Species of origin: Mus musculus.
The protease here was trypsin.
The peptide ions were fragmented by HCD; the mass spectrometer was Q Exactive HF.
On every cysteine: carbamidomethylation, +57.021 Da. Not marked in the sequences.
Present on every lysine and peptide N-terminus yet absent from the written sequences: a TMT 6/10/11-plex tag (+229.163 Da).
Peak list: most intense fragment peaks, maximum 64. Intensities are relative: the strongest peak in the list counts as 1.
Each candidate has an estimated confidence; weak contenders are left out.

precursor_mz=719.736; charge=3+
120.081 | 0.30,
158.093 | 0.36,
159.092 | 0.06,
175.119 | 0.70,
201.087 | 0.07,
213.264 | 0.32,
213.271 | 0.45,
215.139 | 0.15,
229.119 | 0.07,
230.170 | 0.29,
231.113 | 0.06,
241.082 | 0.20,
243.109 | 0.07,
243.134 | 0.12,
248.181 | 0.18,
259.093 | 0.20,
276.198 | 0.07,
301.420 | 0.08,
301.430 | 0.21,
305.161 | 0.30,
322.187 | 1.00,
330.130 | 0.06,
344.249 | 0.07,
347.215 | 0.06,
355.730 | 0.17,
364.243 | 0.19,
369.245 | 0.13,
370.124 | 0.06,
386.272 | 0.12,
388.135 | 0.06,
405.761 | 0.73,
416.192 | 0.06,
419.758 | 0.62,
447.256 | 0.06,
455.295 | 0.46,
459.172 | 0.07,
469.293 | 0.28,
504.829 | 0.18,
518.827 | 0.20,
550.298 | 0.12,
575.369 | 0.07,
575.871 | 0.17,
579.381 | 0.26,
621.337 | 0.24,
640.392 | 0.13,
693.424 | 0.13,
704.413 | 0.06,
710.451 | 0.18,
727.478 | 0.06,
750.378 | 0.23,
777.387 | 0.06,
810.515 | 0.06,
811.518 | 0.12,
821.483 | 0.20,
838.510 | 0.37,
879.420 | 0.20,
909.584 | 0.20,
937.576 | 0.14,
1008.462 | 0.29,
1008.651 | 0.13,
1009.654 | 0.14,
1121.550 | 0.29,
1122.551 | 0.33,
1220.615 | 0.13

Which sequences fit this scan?
RPINQVVLEEEAVEFR
Est. probability: 0.99
Competing matches: none close

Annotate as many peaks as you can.
y1: 175.119
y2: 322.187
y4: 550.298
y5: 621.337
y6: 750.378
y7: 879.420
y8: 1008.462
y9: 1121.550
y10: 1220.615
b1: 386.272
b4: 710.451
b4 2+: 355.730
b5: 838.510
b5 2+: 419.758
b6: 937.576
b6 2+: 469.293
b7 2+: 518.827
b8 2+: 575.369
b10 2+: 704.413
y1-NH3: 158.093
y2-NH3: 305.161
b3-NH3: 579.381
b4-NH3: 693.424
b4-NH3 2+: 347.215
b5-NH3: 821.483
a5: 810.515
a6: 909.584
internal-EA: 201.087
internal-LE-CO: 215.139
internal-VE: 229.119
internal-EE-H2O: 241.082
internal-NQ: 243.109
internal-LE: 243.134
internal-EE: 259.093
internal-EEA: 330.130
internal-EEE-H2O: 370.124
internal-EEE: 388.135
internal-EEEA: 459.172
imm F: 120.081
cleaved tag: 230.170
y9 13C: 1122.551

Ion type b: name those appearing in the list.
b1, b4, b5, b6, b7, b8 and b10.